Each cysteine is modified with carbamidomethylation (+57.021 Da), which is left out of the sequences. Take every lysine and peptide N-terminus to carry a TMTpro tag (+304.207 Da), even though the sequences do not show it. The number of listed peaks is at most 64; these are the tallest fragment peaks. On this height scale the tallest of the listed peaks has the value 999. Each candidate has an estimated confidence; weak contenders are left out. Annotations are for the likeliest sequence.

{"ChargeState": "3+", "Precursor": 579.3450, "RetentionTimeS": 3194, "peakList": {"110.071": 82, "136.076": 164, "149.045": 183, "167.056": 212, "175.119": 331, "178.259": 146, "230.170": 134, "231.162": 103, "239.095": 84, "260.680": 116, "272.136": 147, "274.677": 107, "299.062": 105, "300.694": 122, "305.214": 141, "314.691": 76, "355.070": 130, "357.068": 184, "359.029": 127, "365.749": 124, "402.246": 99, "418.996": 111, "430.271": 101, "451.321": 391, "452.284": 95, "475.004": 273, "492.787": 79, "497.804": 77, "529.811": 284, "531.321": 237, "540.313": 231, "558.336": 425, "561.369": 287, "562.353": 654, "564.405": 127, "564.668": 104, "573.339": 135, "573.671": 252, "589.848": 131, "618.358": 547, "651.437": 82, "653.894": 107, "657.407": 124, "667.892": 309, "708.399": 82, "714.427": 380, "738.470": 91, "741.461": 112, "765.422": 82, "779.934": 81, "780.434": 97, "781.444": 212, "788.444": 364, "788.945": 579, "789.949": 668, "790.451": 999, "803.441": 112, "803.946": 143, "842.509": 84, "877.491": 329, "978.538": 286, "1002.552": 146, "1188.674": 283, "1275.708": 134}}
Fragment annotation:
175.12 → y1
402.25 → y3
558.34 → y5
657.41 → y6
714.43 → y7
877.49 → y8
978.54 → y9
1188.67 → y11
1275.71 → y12
231.16 → b1++
274.68 → b2++
430.27 → b5++
540.31 → b7++
589.85 → b8++
618.36 → b9++
667.89 → b10++
272.14 → y2-NH3
531.32 → b2-NH3
314.69 → b3-NH3++
741.46 → b4-NH3
842.51 → b5-NH3
573.34 → parent-H2O+++
573.67 → parent-NH3+++
136.08 → imm(Y)
305.21 → cleaved tag
Top candidate: RSPLTYGVGVLNR - firm
Calculated monoisotopic mass: 1735.0065 Da | Mass error: +3.8 ppm | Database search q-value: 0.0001 | Stretches of unproven order: P3-L4, L11-N12

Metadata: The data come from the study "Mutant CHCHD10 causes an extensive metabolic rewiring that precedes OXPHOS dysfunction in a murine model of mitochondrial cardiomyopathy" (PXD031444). This sample is of Mus musculus origin. The sample: material: heart. Digestion was done with trypsin. Note that the data were acquired on Orbitrap Fusion Lumos with HCD fragmentation.